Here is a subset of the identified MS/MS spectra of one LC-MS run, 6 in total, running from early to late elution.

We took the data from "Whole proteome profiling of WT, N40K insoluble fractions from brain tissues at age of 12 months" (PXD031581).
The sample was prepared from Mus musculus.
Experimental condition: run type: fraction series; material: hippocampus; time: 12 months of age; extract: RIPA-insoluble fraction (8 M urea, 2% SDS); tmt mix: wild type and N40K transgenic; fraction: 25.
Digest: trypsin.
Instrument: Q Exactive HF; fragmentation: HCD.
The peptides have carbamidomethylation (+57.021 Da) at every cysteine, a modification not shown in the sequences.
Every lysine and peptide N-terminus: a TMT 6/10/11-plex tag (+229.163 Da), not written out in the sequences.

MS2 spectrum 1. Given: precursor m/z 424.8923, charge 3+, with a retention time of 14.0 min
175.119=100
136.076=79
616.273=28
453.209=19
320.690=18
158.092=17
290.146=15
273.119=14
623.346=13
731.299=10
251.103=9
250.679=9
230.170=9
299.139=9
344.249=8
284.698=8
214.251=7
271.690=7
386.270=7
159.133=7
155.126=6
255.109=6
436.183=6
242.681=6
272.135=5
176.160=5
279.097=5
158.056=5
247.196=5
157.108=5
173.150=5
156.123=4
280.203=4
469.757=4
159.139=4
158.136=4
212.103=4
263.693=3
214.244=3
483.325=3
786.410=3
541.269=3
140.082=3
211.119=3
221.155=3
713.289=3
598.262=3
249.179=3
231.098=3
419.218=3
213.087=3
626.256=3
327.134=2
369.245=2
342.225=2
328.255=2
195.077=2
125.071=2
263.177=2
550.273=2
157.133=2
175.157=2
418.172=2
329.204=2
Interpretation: RRDYYDR
Confidence in the match: 0.99
Elemental formula: C52[13C]4H86N17[15N]O16
Mass error: -1.8 ppm
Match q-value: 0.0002
From protein: Transformer-2 protein homolog beta (Tra2b, P62996)
Position in protein: 218-224
Labelled peaks:
175.119=100 <y1>
136.076=79 <immonium Y>
616.273=28 <y4>
453.209=19 <y3>
320.690=18 <b3-NH3^2>
158.092=17 <y1-NH3>
290.146=15 <y2>
273.119=14 <y2-NH3>
623.346=13 <?>
731.299=10 <y5>
251.103=9 <internal-DY-CO>
250.679=9 <?>
230.170=9 <tag ion>
299.139=9 <internal-YY-CO>
344.249=8 <?>
284.698=8 <?>
214.251=7 <?>
271.690=7 <b2^2>
386.270=7 <b1>
159.133=7 <?>
155.126=6 <?>
255.109=6 <?>
436.183=6 <y3-NH3>
242.681=6 <?>
272.135=5 <y2-H2O>
176.160=5 <?>
279.097=5 <internal-DY>
158.056=5 <?>
247.196=5 <?>
157.108=5 <y1-H2O>
173.150=5 <?>
156.123=4 <?>
280.203=4 <?>
469.757=4 <?>
159.139=4 <?>
158.136=4 <?>
212.103=4 <?>
263.693=3 <?>
214.244=3 <?>
483.325=3 <?>
786.410=3 <?>
541.269=3 <b6-NH3^2>
140.082=3 <?>
211.119=3 <?>
221.155=3 <?>
713.289=3 <y5-H2O>
598.262=3 <y4-H2O>
249.179=3 <?>
231.098=3 <?>
419.218=3 <precursor-NH3^3>
213.087=3 <?>
626.256=3 <?>
327.134=2 <internal-YY>
369.245=2 <?>
342.225=2 <?>
328.255=2 <?>
195.077=2 <?>
125.071=2 <?>
263.177=2 <b2-NH3^2>
550.273=2 <?>
157.133=2 <?>
175.157=2 <?>
418.172=2 <?>
329.204=2 <b3^2>

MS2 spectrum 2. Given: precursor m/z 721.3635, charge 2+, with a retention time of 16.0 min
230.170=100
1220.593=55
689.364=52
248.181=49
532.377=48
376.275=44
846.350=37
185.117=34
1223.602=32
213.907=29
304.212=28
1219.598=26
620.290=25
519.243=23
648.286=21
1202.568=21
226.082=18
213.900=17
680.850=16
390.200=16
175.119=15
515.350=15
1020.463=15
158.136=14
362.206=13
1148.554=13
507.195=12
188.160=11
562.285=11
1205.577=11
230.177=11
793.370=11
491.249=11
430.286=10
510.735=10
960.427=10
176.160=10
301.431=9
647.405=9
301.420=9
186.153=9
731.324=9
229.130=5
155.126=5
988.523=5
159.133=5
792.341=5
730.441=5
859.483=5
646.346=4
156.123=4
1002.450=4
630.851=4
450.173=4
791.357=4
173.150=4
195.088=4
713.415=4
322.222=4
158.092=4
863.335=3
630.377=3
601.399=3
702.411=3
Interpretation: CEEM(+15.99)DRK
Confidence in the match: 0.99
Elemental formula: C52[13C]8H102N14[15N]2O20S2
Mass error: +1.2 ppm
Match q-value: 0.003
From protein: V-type proton ATPase 116 kDa subunit a 1 (Atp6v0a1, Q9Z1G4)
Position in protein: 58-64
Labelled peaks:
230.170=100 <tag ion>
1220.593=55 <?>
689.364=52 <precursor-CH4SO^2>
248.181=49 <?>
532.377=48 <y2>
376.275=44 <y1>
846.350=37 <b5-CH4SO>
185.117=34 <?>
1223.602=32 <?>
213.907=29 <?>
304.212=28 <?>
1219.598=26 <?>
620.290=25 <a3>
519.243=23 <b2>
648.286=21 <b3>
1202.568=21 <?>
226.082=18 <?>
213.900=17 <?>
680.850=16 <?>
390.200=16 <b1>
175.119=15 <?>
515.350=15 <y2-NH3>
1020.463=15 <?>
158.136=14 <?>
362.206=13 <a1>
1148.554=13 <?>
507.195=12 <?>
188.160=11 <?>
562.285=11 <?>
1205.577=11 <?>
230.177=11 <?>
793.370=11 <?>
491.249=11 <a2>
430.286=10 <?>
510.735=10 <?>
960.427=10 <?>
176.160=10 <?>
301.431=9 <?>
647.405=9 <y3>
301.420=9 <?>
186.153=9 <?>
731.324=9 <b4-CH4SO>
229.130=5 <?>
155.126=5 <?>
988.523=5 <y6-CH4SO>
159.133=5 <?>
792.341=5 <?>
730.441=5 <y4-CH4SO>
859.483=5 <y5-CH4SO>
646.346=4 <?>
156.123=4 <?>
1002.450=4 <b6-CH4SO>
630.851=4 <?>
450.173=4 <?>
791.357=4 <?>
173.150=4 <?>
195.088=4 <?>
713.415=4 <?>
322.222=4 <?>
158.092=4 <?>
863.335=3 <?>
630.377=3 <y3-NH3>
601.399=3 <?>
702.411=3 <?>

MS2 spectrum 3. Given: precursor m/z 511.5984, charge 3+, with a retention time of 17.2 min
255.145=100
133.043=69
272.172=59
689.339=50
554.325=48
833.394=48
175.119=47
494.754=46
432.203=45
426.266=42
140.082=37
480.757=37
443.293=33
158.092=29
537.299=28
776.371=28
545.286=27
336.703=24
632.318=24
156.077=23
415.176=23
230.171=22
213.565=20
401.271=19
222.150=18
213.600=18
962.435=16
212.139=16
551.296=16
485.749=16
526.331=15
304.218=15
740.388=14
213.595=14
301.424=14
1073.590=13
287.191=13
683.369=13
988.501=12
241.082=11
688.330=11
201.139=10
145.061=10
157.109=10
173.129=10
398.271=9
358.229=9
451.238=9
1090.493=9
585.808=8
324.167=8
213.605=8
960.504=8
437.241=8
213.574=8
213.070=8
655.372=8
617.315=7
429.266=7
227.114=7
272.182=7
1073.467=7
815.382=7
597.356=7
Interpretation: GRQEGSGSLCPR
Confidence in the match: 0.99
Elemental formula: C58[13C]4H106N21[15N]O21S
Mass error: +0.4 ppm
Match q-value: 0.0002
From protein: Junctional cadherin 5-associated protein (Jcad, Q5DTX6)
Position in protein: 117-128
Labelled peaks:
255.145=100 <y2-NH3>
133.043=69 <immonium C(cam)>
272.172=59 <y2>
689.339=50 <y6>
554.325=48 <b3-NH3>
833.394=48 <y8>
175.119=47 <y1>
494.754=46 <b8^2>
432.203=45 <y3>
426.266=42 <b2-NH3>
140.082=37 <?>
480.757=37 <?>
443.293=33 <b2>
158.092=29 <y1-NH3>
537.299=28 <?>
776.371=28 <y7>
545.286=27 <y4>
336.703=24 <?>
632.318=24 <y5>
156.077=23 <?>
415.176=23 <y3-NH3>
230.171=22 <tag ion>
213.565=20 <?>
401.271=19 <?>
222.150=18 <b2^2>
213.600=18 <?>
962.435=16 <y9>
212.139=16 <?>
551.296=16 <b9^2>
485.749=16 <b8-H2O^2>
526.331=15 <?>
304.218=15 <?>
740.388=14 <b5-NH3>
213.595=14 <?>
301.424=14 <?>
1073.590=13 <?>
287.191=13 <b1>
683.369=13 <b4-NH3>
988.501=12 <b8>
241.082=11 <?>
688.330=11 <?>
201.139=10 <?>
145.061=10 <internal-GS>
157.109=10 <y1-H2O>
173.129=10 <?>
398.271=9 <?>
358.229=9 <?>
451.238=9 <b7^2>
1090.493=9 <y10>
585.808=8 <?>
324.167=8 <?>
213.605=8 <?>
960.504=8 <a8>
437.241=8 <?>
213.574=8 <?>
213.070=8 <?>
655.372=8 <?>
617.315=7 <?>
429.266=7 <?>
227.114=7 <?>
272.182=7 <?>
1073.467=7 <y10-NH3>
815.382=7 <y8-H2O>
597.356=7 <?>

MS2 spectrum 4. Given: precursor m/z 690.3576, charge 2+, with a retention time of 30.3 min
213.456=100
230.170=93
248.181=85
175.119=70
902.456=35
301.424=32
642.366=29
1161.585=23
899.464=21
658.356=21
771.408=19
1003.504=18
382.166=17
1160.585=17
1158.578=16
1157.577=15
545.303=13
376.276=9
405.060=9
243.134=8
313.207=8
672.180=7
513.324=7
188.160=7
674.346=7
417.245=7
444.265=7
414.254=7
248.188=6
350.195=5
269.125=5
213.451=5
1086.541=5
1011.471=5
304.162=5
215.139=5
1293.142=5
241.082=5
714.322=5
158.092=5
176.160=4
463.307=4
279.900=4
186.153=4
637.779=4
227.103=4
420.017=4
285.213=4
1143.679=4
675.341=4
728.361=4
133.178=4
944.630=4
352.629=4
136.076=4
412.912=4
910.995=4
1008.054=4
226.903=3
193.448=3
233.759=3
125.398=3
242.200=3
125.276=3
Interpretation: M(+15.99)TVEEQLER
Confidence in the match: 0.99
Elemental formula: C54[13C]4H99N14[15N]O21S
Mass error: +3.0 ppm
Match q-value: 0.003
From protein: Pleckstrin homology domain containing, family A member 5 (Plekha5, E9Q6H8)
Position in protein: 1065-1073
Labelled peaks:
213.456=100 <?>
230.170=93 <tag ion>
248.181=85 <?>
175.119=70 <y1>
902.456=35 <y7>
301.424=32 <?>
642.366=29 <b4-CH4SO>
1161.585=23 <?>
899.464=21 <b6-CH4SO>
658.356=21 <precursor-CH4SO^2>
771.408=19 <b5-CH4SO>
1003.504=18 <y8>
382.166=17 <?>
1160.585=17 <?>
1158.578=16 <?>
1157.577=15 <?>
545.303=13 <y4>
376.276=9 <?>
405.060=9 <?>
243.134=8 <?>
313.207=8 <?>
672.180=7 <?>
513.324=7 <b3-CH4SO>
188.160=7 <?>
674.346=7 <y5>
417.245=7 <y3>
444.265=7 <?>
414.254=7 <b2-CH4SO>
248.188=6 <?>
350.195=5 <?>
269.125=5 <?>
213.451=5 <?>
1086.541=5 <?>
1011.471=5 <?>
304.162=5 <y2>
215.139=5 <?>
1293.142=5 <?>
241.082=5 <?>
714.322=5 <?>
158.092=5 <y1-NH3>
176.160=4 <?>
463.307=4 <?>
279.900=4 <?>
186.153=4 <?>
637.779=4 <?>
227.103=4 <?>
420.017=4 <?>
285.213=4 <?>
1143.679=4 <?>
675.341=4 <?>
728.361=4 <?>
133.178=4 <?>
944.630=4 <?>
352.629=4 <?>
136.076=4 <?>
412.912=4 <?>
910.995=4 <?>
1008.054=4 <?>
226.903=3 <?>
193.448=3 <?>
233.759=3 <?>
125.398=3 <?>
242.200=3 <?>
125.276=3 <?>

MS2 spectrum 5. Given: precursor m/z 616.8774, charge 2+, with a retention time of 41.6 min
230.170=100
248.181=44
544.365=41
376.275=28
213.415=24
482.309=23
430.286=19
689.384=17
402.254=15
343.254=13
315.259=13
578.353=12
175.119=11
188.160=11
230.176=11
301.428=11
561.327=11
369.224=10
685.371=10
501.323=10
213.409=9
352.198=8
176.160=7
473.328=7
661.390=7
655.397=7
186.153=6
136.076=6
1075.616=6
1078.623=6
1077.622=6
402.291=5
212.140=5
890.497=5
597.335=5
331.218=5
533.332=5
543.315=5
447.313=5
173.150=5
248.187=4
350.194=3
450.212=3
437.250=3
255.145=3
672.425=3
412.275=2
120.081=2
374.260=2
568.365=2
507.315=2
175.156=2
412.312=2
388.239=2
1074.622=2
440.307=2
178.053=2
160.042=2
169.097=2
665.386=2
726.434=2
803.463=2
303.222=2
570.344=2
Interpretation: LSMQPAK
Confidence in the match: 0.99
Elemental formula: C49[13C]8H99N11[15N]2O14S
Mass error: +3.1 ppm
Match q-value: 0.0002
From protein: Nuclear receptor coactivator 1 (Ncoa1, P70365)
Position in protein: 574-580
Labelled peaks:
230.170=100 <tag ion>
248.181=44 <?>
544.365=41 <y3>
376.275=28 <y1>
213.415=24 <?>
482.309=23 <?>
430.286=19 <b2>
689.384=17 <b4>
402.254=15 <?>
343.254=13 <b1>
315.259=13 <a1>
578.353=12 <?>
175.119=11 <?>
188.160=11 <?>
230.176=11 <?>
301.428=11 <?>
561.327=11 <b3>
369.224=10 <?>
685.371=10 <?>
501.323=10 <?>
213.409=9 <?>
352.198=8 <?>
176.160=7 <?>
473.328=7 <?>
661.390=7 <a4>
655.397=7 <y4-NH3>
186.153=6 <?>
136.076=6 <?>
1075.616=6 <?>
1078.623=6 <?>
1077.622=6 <?>
402.291=5 <a2>
212.140=5 <?>
890.497=5 <y6>
597.335=5 <?>
331.218=5 <?>
533.332=5 <a3>
543.315=5 <b3-H2O>
447.313=5 <y2>
173.150=5 <?>
248.187=4 <?>
350.194=3 <?>
450.212=3 <?>
437.250=3 <?>
255.145=3 <?>
672.425=3 <y4>
412.275=2 <b2-H2O>
120.081=2 <?>
374.260=2 <?>
568.365=2 <?>
507.315=2 <?>
175.156=2 <?>
412.312=2 <?>
388.239=2 <?>
1074.622=2 <?>
440.307=2 <?>
178.053=2 <?>
160.042=2 <?>
169.097=2 <?>
665.386=2 <?>
726.434=2 <?>
803.463=2 <y5>
303.222=2 <?>
570.344=2 <?>

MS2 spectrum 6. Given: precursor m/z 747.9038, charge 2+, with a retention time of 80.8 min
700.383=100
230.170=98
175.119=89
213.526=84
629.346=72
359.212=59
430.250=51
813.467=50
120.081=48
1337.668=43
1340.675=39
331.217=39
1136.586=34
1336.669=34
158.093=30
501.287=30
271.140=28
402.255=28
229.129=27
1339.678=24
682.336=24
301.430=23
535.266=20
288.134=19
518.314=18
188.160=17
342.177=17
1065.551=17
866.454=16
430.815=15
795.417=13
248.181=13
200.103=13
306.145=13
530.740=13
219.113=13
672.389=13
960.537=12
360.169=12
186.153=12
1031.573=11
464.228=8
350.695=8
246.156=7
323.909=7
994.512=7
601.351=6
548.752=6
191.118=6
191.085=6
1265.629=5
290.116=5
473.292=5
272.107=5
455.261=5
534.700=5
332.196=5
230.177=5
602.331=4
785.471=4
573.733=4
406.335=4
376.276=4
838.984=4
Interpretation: EAAQAIFASMAR
Confidence in the match: 0.99
Elemental formula: C62[13C]4H108N17[15N]O19S
Mass error: +4.5 ppm
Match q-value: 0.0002
From protein: Vang-like protein 2 (Vangl2, Q91ZD4)
Position in protein: 389-400
Labelled peaks:
700.383=100 <b5>
230.170=98 <tag ion>
175.119=89 <y1>
213.526=84 <?>
629.346=72 <b4>
359.212=59 <b1>
430.250=51 <b2>
813.467=50 <b6>
120.081=48 <immonium F>
1337.668=43 <?>
1340.675=39 <?>
331.217=39 <a1>
1136.586=34 <y11>
1336.669=34 <?>
158.093=30 <y1-NH3>
501.287=30 <b3>
271.140=28 <internal-AAQ>
402.255=28 <a2>
229.129=27 <y2-NH3>
1339.678=24 <?>
682.336=24 <y6>
301.430=23 <?>
535.266=20 <y5>
288.134=19 <internal-FAS-H2O>
518.314=18 <?>
188.160=17 <?>
342.177=17 <internal-AAQA>
1065.551=17 <y10>
866.454=16 <y8>
430.815=15 <?>
795.417=13 <y7>
248.181=13 <?>
200.103=13 <internal-AQ>
306.145=13 <internal-FAS>
530.740=13 <?>
219.113=13 <internal-FA>
672.389=13 <a5>
960.537=12 <b7>
360.169=12 <y3-NH3>
186.153=12 <?>
1031.573=11 <b8>
464.228=8 <y4>
350.695=8 <?>
246.156=7 <y2>
323.909=7 <?>
994.512=7 <y9>
601.351=6 <a4>
548.752=6 <?>
191.118=6 <internal-FA-CO>
191.085=6 <?>
1265.629=5 <?>
290.116=5 <internal-ASM>
473.292=5 <a3>
272.107=5 <internal-ASM-H2O>
455.261=5 <?>
534.700=5 <?>
332.196=5 <internal-AIF>
230.177=5 <?>
602.331=4 <?>
785.471=4 <a6>
573.733=4 <?>
406.335=4 <?>
376.276=4 <?>
838.984=4 <?>